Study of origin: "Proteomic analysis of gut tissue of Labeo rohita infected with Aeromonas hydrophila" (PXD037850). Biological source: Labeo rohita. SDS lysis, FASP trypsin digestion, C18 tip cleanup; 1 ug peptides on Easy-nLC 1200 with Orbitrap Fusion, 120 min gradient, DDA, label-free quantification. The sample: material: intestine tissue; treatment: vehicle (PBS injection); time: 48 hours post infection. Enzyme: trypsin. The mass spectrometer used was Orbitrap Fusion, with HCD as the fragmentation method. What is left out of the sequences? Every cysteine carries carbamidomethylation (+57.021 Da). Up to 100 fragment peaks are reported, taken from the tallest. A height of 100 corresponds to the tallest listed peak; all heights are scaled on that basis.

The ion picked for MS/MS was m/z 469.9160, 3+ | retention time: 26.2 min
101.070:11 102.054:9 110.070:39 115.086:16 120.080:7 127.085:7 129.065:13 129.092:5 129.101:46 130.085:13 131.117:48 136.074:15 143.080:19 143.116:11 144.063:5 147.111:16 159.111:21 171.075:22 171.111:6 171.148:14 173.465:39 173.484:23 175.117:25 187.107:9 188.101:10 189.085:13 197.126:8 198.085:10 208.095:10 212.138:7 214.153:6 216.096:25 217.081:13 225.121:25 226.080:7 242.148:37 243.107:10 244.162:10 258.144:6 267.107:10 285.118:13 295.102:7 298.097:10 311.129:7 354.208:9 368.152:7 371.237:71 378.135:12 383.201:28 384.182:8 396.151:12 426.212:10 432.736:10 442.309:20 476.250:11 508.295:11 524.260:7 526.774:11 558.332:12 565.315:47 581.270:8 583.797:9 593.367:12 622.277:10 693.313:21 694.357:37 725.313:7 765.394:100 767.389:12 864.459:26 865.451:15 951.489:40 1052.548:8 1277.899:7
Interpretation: LQNTSVAEGHPVR
How sure: almost certain, 99%
Modified residues: none
Molecular formula: C59H98N20O20
Calculated mass: 1406.7266 Da
Mass error: -0.3 ppm
Matched intensity: 56%
Bonds covered: 10 of 12
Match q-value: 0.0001
Protein match: Palladin isoform X4 (ROHU_027557, A0A498MDT9)
Position in protein: 11-23
Taxon: Labeo rohita
Measured neutral mass: 1406.726 Da
Fragment assignments:
101.070	immonium Q
102.054	immonium E
110.070	immonium H
143.116	int. VA-CO
159.111	int. SV-CO
171.075	int. TS-H2O
171.111	int. VA
175.117	y1
187.107	int. SV
188.101	int. NT-CO
189.085	int. TS
197.126	int. PV
198.085	int. NT-H2O
214.153	a2
216.096	int. NT
225.121	b2-NH3
242.148	b2
243.107	int. QN
258.144	int. SVA
354.208	y3-NH3
371.237	y3
383.201	y7++
432.736	y8++
476.250	y9++
508.295	y4
526.774	y10++
565.315	y5
583.797	y11++
694.357	y6
765.394	y7
864.459	y8
951.489	y9
1052.548	y10